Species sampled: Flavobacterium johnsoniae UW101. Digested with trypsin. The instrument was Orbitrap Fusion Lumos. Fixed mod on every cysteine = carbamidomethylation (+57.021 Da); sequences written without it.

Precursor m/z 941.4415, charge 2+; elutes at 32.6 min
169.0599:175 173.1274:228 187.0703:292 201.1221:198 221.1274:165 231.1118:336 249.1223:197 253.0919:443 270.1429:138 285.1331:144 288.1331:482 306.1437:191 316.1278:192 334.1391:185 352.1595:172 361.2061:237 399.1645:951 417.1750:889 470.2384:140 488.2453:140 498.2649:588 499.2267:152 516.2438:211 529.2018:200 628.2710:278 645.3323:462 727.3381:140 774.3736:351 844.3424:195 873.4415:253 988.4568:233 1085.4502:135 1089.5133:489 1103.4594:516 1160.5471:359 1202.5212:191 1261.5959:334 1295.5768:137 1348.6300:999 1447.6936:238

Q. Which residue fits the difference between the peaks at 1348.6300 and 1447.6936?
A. The spacing comes out at 99.0636. That corresponds to valine (V), residue mass 99.0684.

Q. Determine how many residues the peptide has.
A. It has 17 residues.

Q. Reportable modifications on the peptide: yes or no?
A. No modification to report.

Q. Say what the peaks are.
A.
361.2061  y3 +DVK
498.2649  y4 +H
645.3323  y5 +F
774.3736  y6 +E
873.4415  y7 +V
1089.5133  y9 +TD
1160.5471  y10 +A
1261.5959  y11 +T
1348.6300  y12 +S
1447.6936  y13 +V
187.0703  b2 +EG
334.1391  b3 +F
169.0599  b2-H2O
316.1278  b3-H2O
417.1750  b4-H2O
516.2438  b5-H2O
306.1437  a3
173.1274  int(TV-CO)
201.1221  int(TV)
221.1274  int(FT-CO)
231.1118  int(FT-H2O)
249.1223  int(FT)
253.0919  int(HD)
285.1331  int(FH)
352.1595  int(HDV)
499.2267  int(FHDV)
529.2018  int(EFHD)

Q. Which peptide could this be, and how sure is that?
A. {"EGFTVSTATDVEFHDVK": "99%"}

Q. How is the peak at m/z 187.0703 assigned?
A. The peak at m/z 187.0703 is the ion b2, which here means the first 2 residues (EG), charge 1+.

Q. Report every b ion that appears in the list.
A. b2 and b3.